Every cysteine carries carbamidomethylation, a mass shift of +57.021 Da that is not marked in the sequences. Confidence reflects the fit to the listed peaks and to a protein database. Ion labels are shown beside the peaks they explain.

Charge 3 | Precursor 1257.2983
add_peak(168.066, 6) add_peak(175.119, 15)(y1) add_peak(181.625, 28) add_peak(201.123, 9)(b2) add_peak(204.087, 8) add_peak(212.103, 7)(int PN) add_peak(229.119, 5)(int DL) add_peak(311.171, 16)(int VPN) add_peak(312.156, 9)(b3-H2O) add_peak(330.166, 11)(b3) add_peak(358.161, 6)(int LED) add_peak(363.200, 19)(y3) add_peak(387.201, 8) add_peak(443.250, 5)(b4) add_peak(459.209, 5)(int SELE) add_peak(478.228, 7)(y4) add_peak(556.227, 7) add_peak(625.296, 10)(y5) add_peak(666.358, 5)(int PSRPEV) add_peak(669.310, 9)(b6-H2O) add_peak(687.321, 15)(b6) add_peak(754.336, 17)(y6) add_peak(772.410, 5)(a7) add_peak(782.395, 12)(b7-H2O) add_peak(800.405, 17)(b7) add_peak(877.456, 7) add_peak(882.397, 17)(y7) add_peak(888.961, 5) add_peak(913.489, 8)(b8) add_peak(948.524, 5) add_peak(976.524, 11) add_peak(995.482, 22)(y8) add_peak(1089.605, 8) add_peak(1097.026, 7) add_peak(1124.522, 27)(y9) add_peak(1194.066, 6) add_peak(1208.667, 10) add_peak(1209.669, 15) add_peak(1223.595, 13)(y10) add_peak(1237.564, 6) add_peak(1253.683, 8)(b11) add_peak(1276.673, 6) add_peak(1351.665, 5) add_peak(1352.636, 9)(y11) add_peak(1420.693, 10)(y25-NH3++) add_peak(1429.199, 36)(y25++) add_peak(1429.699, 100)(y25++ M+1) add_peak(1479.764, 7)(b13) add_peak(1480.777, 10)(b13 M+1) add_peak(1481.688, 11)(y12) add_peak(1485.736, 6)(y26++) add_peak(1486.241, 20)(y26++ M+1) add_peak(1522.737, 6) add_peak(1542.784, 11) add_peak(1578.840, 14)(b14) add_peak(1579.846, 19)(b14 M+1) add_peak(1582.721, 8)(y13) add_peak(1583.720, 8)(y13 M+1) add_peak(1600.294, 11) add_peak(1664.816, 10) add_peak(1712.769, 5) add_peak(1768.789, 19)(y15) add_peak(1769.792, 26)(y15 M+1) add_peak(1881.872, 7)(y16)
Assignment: LSELEDLLPSRPEVPNVIGETEEVELQEFDSTR, firm
Elemental formula: C163H261N41O61; Monoisotopic mass: 3768.8582 Da; Error: +4.0 ppm; Matched intensity: 76%; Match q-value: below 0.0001; Precursor neutral mass: 3768.873 Da; Residues whose order the peaks leave open: L1-S2, E5-D6, P9-R11, P12-E13, P15-V17, G19-E20, S31-T32

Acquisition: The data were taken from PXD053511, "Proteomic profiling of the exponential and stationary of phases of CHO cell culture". Taxonomy: Cricetulus griseus. Recorded for this sample: strain: CHO-K1GS (non-antibody producing); material: cell pellet; medium: CD FortiCHO with 4 mM L-glutamine; treatment: cycloheximide before harvest; dose: 100 µg/ml for 5 min; time: 96 h (exponential phase). The sample was digested using trypsin. MS/MS on Orbitrap Eclipse, fragmentation by HCD.